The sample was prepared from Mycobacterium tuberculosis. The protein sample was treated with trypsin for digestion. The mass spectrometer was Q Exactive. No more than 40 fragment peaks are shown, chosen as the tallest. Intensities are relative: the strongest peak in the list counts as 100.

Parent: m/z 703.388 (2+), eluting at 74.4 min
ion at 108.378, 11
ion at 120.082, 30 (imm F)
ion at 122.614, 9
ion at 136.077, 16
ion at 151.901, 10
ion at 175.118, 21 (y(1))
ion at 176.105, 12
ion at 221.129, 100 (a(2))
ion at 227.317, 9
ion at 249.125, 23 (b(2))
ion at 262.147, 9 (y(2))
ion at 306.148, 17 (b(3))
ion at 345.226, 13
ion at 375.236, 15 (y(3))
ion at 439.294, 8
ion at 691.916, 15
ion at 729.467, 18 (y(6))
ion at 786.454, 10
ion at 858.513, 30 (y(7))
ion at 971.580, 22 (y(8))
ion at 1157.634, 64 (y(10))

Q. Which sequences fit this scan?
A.
1. TFGELEQLLLSR | 0.99